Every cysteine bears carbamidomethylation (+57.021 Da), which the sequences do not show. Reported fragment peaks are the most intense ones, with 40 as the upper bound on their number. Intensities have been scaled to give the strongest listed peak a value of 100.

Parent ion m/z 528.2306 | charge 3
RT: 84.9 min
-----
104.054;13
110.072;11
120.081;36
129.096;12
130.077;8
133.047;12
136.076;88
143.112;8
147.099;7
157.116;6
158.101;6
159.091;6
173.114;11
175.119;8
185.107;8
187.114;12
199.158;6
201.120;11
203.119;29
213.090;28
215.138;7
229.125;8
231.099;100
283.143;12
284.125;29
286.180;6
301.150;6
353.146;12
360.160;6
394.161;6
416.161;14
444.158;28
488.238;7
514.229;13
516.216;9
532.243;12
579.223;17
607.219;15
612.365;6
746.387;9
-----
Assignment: MVETALTPDACYPD (confidence 0.85)
PTMs: only the fixed ones
Chemical formula: C67H103N15O25S2
Monoisotopic mass: 1581.6691 Da
Mass error: +0.6 ppm
Explained intensity: 60%
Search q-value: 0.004
Protein match: Immunoglobulin J chain (JCHAIN, P01591)
Protein positions: 146-159
Observed mass: 1581.670 Da
Explained peaks: 231.10 y2; 136.08 imm. Y; 284.13 int. PDA; 203.12 a2; 444.16 int. PDAC; 213.09 y2-18; 607.22 y5-18; 104.05 imm. M; 514.23 b5-18; 532.24 b5; 746.39 b7; 215.14 int. LT; 360.16 b3; 394.16 y3; 286.18 int. TAL

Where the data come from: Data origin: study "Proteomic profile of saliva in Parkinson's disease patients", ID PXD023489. Species of origin: Homo sapiens. Experimental condition: material: saliva. Digested with trypsin. The instrument was Q Exactive.